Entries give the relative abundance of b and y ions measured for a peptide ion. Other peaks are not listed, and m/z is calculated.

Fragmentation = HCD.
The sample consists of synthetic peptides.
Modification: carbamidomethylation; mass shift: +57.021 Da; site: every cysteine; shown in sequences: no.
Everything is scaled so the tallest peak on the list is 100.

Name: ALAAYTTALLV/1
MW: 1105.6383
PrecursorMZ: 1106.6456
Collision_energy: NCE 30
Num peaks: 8
185.128 26 b2
256.166 53 b3
327.203 73 b4
490.266 32 b5
591.314 36 b6
692.361 46 b7
763.398 100 b8
876.483 23 b9

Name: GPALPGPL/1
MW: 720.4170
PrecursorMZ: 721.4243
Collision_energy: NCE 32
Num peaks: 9
155.081 7 b2
226.119 23 b3
229.155 43 y2
286.176 18 y3
339.203 5 b4
383.229 100 y4
436.255 2 b5
493.277 4 b6
496.313 6 y5

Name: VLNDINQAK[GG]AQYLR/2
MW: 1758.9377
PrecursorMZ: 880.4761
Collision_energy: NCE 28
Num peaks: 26
175.119 19 y1
213.160 21 b2
288.203 10 y2
327.203 10 b3
442.230 50 b4
451.266 23 y3
555.314 11 b5
579.325 23 y4
603.323 4 y9^2
650.362 52 y5
659.865 5 y10^2
669.357 8 b6
717.378 9 y11^2
774.400 31 y12^2
797.415 6 b7
830.942 10 y13^2
868.452 7 b8
892.500 39 y6
963.537 52 y7
1091.596 36 y8
1110.590 6 b9
1205.639 100 y9
1309.686 3 b11
1318.723 20 y10
1433.750 11 y11
1547.792 11 y12

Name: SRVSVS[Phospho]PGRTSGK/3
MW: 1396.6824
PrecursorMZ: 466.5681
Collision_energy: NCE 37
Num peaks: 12
147.113 100 y1
204.134 21 y2
244.140 32 b2
291.166 13 y3
343.209 17 b3
351.698 69 y7^2
392.214 14 y4
430.241 98 b4
529.309 38 b5
548.315 18 y5
605.337 86 y6
702.389 34 y7

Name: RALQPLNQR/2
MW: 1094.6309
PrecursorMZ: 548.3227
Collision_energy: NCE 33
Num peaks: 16
175.119 55 y1
228.146 4 b2
235.148 4 b4^2
283.674 4 b5^2
303.178 7 y2
341.230 10 b3
417.220 7 y3
461.267 4 b8^2
469.288 100 b4
627.357 61 y5
679.425 36 b6
755.416 16 y6
793.468 36 b7
868.500 29 y7
921.526 25 b8
939.537 61 y8

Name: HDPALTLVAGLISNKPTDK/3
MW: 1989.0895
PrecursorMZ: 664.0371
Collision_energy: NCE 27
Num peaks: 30
147.113 14 y1
253.093 69 b2
374.703 10 b7^2
395.209 3 y7^2
424.237 24 b8^2
459.756 10 b9^2
460.240 17 y4
488.267 14 b10^2
536.803 7 y10^2
544.809 3 b11^2
572.322 14 y11^2
588.335 7 y5
621.856 3 y12^2
635.315 14 b6
702.378 7 y6
748.399 24 b7
789.410 28 y7
820.983 3 y16^2
847.467 10 b8
869.509 100 y17^2
902.494 24 y8
918.504 7 b9
922.499 10 b18^2
927.023 24 y18^2
975.526 17 b10
1015.578 7 y9
1072.600 24 y10
1088.610 10 b11
1143.637 24 y11
1242.705 3 y12

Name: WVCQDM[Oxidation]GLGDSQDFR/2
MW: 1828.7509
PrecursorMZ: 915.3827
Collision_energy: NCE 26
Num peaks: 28
175.119 16 y1
286.155 34 b2
322.187 51 y2
437.214 17 y3
446.186 30 b3
565.273 12 y4
574.244 6 b4
628.764 2 y11^2
652.305 42 y5
689.271 10 b5
692.794 6 y12^2
767.332 16 y6
772.809 100 y13^2
822.343 9 y14^2
824.353 98 y7
836.307 7 b6
937.437 15 y8
994.459 58 y9
1006.412 8 b8
1063.434 2 b9
1141.494 28 y10
1178.460 6 b10
1256.521 44 y11
1265.493 2 b11
1384.580 25 y12
1508.578 5 b13
1544.610 48 y13
1643.679 6 y14

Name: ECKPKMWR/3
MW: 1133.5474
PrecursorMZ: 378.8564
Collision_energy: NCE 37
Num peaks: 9
175.119 100 y1
246.623 2 y3^2
310.671 3 y4^2
359.197 14 y5^2
361.198 85 y2
423.244 3 y6^2
492.239 95 y3
620.334 44 y4
717.386 56 y5

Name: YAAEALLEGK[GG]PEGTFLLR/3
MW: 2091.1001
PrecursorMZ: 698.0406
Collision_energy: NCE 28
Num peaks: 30
175.119 8 y1
235.108 32 b2
288.203 3 y2
306.145 9 b3
401.287 2 y3
435.187 5 b4
466.764 35 y8^2
506.225 4 b5
548.355 4 y4
587.833 8 y9^2
616.343 4 y10^2
619.309 9 b6
649.403 2 y5
680.865 6 y11^2
706.425 14 y6
732.393 5 b7
737.407 15 y12^2
793.949 7 y13^2
829.467 14 y14^2
835.467 7 y7
861.435 5 b8
893.989 10 y15^2
929.507 25 y16^2
932.520 100 y8
965.026 8 y17^2
1160.595 4 b10
1174.658 3 y9
1231.679 12 y10
1360.722 8 y11
1473.806 3 y12

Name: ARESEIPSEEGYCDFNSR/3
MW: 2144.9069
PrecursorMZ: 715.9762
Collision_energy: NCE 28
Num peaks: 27
175.119 4 y1
262.151 5 y2
376.194 8 y3
392.203 3 b7^2
399.664 13 y6^2
481.195 8 y7^2
509.706 2 y8^2
523.262 15 y4
564.762 3 b10^2
573.263 30 b5
593.273 3 b11^2
638.289 28 y5
674.804 4 b12^2
686.347 100 b6
730.791 39 y12^2
798.320 56 y6
870.432 9 b8
961.383 16 y7
999.474 15 b9
1018.405 37 y8
1128.517 11 b10
1147.447 13 y9
1185.538 17 b11
1276.490 3 y10
1348.602 3 b12
1363.522 4 y11
1460.575 2 y12